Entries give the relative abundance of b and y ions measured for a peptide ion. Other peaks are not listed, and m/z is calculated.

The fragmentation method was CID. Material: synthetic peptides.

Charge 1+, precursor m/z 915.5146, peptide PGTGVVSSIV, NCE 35
313.151[1] [b4]
412.219[8] [b5]
511.287[18] [b6]
598.320[14] [b7]
685.352[16] [b8]
761.440[1] [y8]
798.436[100] [b9]
818.462[1] [y9]

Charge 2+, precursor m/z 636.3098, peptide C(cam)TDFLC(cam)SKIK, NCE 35
260.197[16] [y2]
262.086[23] [b2]
374.723[3] [y6++]
377.113[46] [b3]
388.292[8] [y3]
448.257[18] [y7++]
475.324[30] [y4]
505.771[25] [y8++]
506.715[20] [b8++]
524.181[20] [b4]
556.294[13] [y9++]
563.257[16] [b9++]
748.439[67] [y6]
797.296[8] [b6]
884.328[7] [b7]
895.507[100] [y7]
1010.534[92] [y8]
1012.423[71] [b8]
1111.582[5] [y9]
1125.507[56] [b9]

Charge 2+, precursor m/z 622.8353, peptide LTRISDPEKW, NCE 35
205.097[2] [y1]
333.192[8] [y2]
371.240[1] [b3]
456.743[2] [b8++]
484.324[1] [b4]
520.790[5] [b9++]
559.287[57] [y4]
566.293[1] [y9++]
571.356[3] [b5]
686.383[100] [b6]
783.436[2] [b7]
912.479[36] [b8]
1040.573[7] [b9]

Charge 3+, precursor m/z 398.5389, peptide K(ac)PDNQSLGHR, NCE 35
156.593[3] [y2++]
175.119[5] [y1]
185.103[7] [y3++]
241.645[9] [y4++]
249.121[4] [b4++]
268.166[6] [b2]
285.161[7] [y5++]
312.178[8] [y2]
313.151[12] [b5++]
349.191[3] [y6++]
356.667[20] [b6++]
369.199[100] [y3]
383.193[10] [b3]
406.212[3] [y7++]
413.209[2] [b7++]
441.719[3] [b8++]
463.726[10] [y8++]
482.283[45] [y4]
497.235[21] [b4]
510.249[4] [b9++]
512.252[49] [y9++]
569.315[21] [y5]
625.294[20] [b5]
712.326[18] [b6]

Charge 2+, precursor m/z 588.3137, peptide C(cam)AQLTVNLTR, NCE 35
175.119[7] [y1]
232.075[14] [b2]
276.167[18] [y2]
301.685[2] [y5++]
352.208[2] [y6++]
360.134[50] [b3]
389.251[15] [y3]
408.751[1] [y7++]
472.780[7] [y8++]
473.218[97] [b4]
503.294[51] [y4]
508.298[3] [y9++]
574.265[26] [b5]
602.362[44] [y5]
673.334[11] [b6]
703.410[100] [y6]
787.377[7] [b7]
816.494[72] [y7]
900.461[12] [b8]
944.552[54] [y8]
1001.508[16] [b9]
1015.589[2] [y9]

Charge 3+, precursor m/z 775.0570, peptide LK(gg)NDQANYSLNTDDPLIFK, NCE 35
260.678[2] [y4++]
294.181[41] [y2]
356.229[9] [b2]
357.182[3] [b5++]
392.701[1] [b6++]
407.265[9] [y3]
424.232[1] [y7++]
449.723[5] [b7++]
470.272[5] [b3]
474.755[4] [y8++]
520.349[2] [y4]
531.254[44] [b8++]
574.770[26] [b9++]
585.299[7] [b4]
588.319[9] [y10++]
617.402[50] [y5]
631.835[60] [y11++]
688.334[47] [b11++]
713.358[30] [b5]
732.429[26] [y6]
738.857[48] [b12++]
784.395[13] [b6]
796.371[17] [b13++]
805.907[6] [y14++]
847.456[56] [y7]
853.884[20] [b14++]
869.936[5] [y15++]
898.438[24] [b7]
902.411[6] [b15++]
927.449[2] [y16++]
948.504[51] [y8]
958.953[8] [b16++]
984.471[8] [y17++]
1015.495[34] [b17++]
1061.501[25] [b8]
1062.547[100] [y9]
1089.029[7] [b18++]
1148.533[17] [b9]
1175.631[19] [y10]
1261.617[17] [b10]
1262.663[25] [y11]
1375.660[1] [b11]
1425.726[3] [y12]

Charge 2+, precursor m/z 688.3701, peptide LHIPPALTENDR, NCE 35
251.150[18] [b2]
364.234[45] [b3]
506.757[16] [y9++]
563.299[5] [y10++]
601.314[2] [b11++]
629.377[3] [b6]
631.828[2] [y11++]
634.279[2] [y5]
818.400[2] [y7]
915.453[4] [y8]
1012.506[100] [y9]
1125.590[14] [y10]
1201.621[1] [b11]

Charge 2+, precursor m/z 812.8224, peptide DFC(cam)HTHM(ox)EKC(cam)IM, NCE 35
423.133[8] [b3]
533.230[1] [y8++]
537.692[2] [b8++]
551.268[7] [y4]
560.192[6] [b4]
601.759[14] [y9++]
661.240[12] [b5]
680.311[13] [y5]
681.775[40] [y10++]
738.297[100] [b11++]
755.309[25] [y11++]
798.299[8] [b6]
827.346[5] [y6]
945.334[7] [b7]
964.405[9] [y7]
1065.453[8] [y8]
1074.377[14] [b8]
1202.472[22] [b9]

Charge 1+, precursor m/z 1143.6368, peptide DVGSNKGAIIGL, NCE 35
473.199[3] [b5]
486.329[2] [y5]
543.350[2] [y6]
601.294[12] [b6]
658.315[10] [b7]
671.445[10] [y7]
729.353[28] [b8]
785.488[6] [y8]
842.437[62] [b9]
872.520[4] [y9]
929.541[17] [y10]
955.521[100] [b10]
1012.542[22] [b11]
1028.610[38] [y11]

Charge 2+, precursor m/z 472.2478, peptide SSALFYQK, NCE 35
147.113[13] [y1]
175.071[17] [b2]
246.108[23] [b3]
275.171[5] [y2]
359.193[31] [b4]
385.216[16] [y6++]
428.732[5] [y7++]
438.235[39] [y3]
506.261[18] [b5]
585.303[100] [y4]
669.324[6] [b6]
698.387[57] [y5]
769.424[86] [y6]
797.383[16] [b7]
856.456[3] [y7]

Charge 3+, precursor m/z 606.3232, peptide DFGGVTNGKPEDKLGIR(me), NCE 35
189.135[2] [y1]
236.666[1] [y4++]
263.103[10] [b2]
300.713[6] [y5++]
302.219[3] [y2]
320.124[3] [b3]
358.227[9] [y6++]
359.240[8] [y3]
377.146[10] [b4]
471.274[21] [y8++]
472.324[16] [y4]
476.214[15] [b5]
487.241[3] [b10++]
535.322[5] [y9++]
551.762[5] [b11++]
563.833[10] [y10++]
577.262[10] [b6]
600.419[27] [y5]
620.854[17] [y11++]
671.378[56] [y12++]
673.323[6] [b13++]
691.305[2] [b7]
715.446[6] [y6]
720.912[19] [y13++]
729.865[3] [b14++]
748.326[4] [b8]
749.423[34] [y14++]
758.376[6] [b15++]
777.934[100] [y15++]
814.918[8] [b16++]
844.489[3] [y7]
851.468[6] [y16++]
876.421[4] [b9]
941.541[9] [y8]
1102.516[2] [b11]
1217.543[2] [b12]

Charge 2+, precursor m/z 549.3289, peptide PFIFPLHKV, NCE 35
245.128[33] [b2]
246.181[11] [y2]
358.213[20] [b3]
370.726[2] [y6++]
383.240[6] [y3]
426.742[6] [b7++]
427.268[6] [y7++]
490.789[100] [b8++]
496.324[5] [y4]
500.803[21] [y8++]
505.281[16] [b4]
593.377[32] [y5]
602.334[2] [b5]
715.418[4] [b6]
740.445[42] [y6]
852.477[15] [b7]
853.529[44] [y7]
980.572[5] [b8]
1000.598[6] [y8]

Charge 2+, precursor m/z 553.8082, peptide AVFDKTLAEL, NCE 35
171.113[13] [b2]
261.145[11] [y2]
318.181[6] [b3]
332.182[14] [y3]
423.740[3] [b8++]
433.208[6] [b4]
445.266[4] [y4]
468.755[54] [y8++]
488.261[75] [b9++]
518.290[2] [y9++]
546.313[5] [y5]
561.303[2] [b5]
662.351[5] [b6]
674.408[6] [y6]
775.435[35] [b7]
789.435[18] [y7]
846.472[41] [b8]
936.504[100] [y8]
975.515[39] [b9]